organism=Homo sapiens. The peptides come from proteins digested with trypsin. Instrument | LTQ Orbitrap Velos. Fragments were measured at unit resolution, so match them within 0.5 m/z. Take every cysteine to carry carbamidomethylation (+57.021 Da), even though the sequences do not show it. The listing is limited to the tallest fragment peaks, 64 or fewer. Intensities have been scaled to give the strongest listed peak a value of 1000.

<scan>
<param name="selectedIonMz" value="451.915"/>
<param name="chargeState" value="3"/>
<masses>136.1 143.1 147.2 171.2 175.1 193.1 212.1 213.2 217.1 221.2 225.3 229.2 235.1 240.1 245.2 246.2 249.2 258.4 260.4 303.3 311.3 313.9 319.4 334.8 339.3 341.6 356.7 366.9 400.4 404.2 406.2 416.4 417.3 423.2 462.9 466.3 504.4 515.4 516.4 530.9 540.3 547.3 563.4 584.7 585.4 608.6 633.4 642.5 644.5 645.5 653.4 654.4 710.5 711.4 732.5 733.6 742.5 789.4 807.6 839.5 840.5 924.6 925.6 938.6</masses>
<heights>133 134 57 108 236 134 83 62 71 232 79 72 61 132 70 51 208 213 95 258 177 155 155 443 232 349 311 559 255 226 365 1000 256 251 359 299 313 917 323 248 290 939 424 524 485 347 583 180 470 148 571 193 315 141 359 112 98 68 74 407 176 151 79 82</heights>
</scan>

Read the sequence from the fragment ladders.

The precursor has m/z 451.915 and charge 3+, which gives a neutral mass of 1352.723 Da.

y series, read from the C-terminus, beginning at water plus a proton (19.018):
y1 175.1: +156.1 = R
y2 303.3: +128.2 = K/Q
y3 416.4: +113.1 = L/I
y4 515.4: +99.0 = V
y5 644.5: +129.1 = E
y6 807.6: +163.1 = Y
Step from the final y ion to the whole peptide (MH+): 546.1 = a gap, left open

b series, reading in from the N-terminus, initial value a proton (1.007):
b(n) 400.4: +399.4 = a gap, left open
b(n) 547.3: +146.9 = F
b(n) 710.5: +163.2 = Y
b(n) 839.5: +129.0 = E
b(n) 938.6: +99.1 = V
From the last b ion to the whole peptide (MH+, less water): 397.1 = a gap, left open

From these steps alone: [399.4]FYEVL(K/Q)R. Leu and Ile weigh the same, so both are written L.

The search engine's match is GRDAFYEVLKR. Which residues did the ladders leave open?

GRDA accounts for the 399.4 gap (calc. 399.187).
The whole peptide comes to 1352.720 Da, against 1352.723 measured.

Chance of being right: 99%
Fragment assignments: 136.1 (immonium Y); 175.1 (y1); 258.4 (y4(2+)); 303.3 (y2); 311.3 (b3-H2O); 400.4 (b4); 404.2 (y6(2+)); 416.4 (y3); 417.3 (y3 M+1); 515.4 (y4); 516.4 (y4 M+1); 547.3 (b5); 644.5 (y5); 645.5 (y5 M+1); 710.5 (b6); 711.4 (b6 M+1); 807.6 (y6); 839.5 (b7); 840.5 (b7 M+1); 938.6 (b8)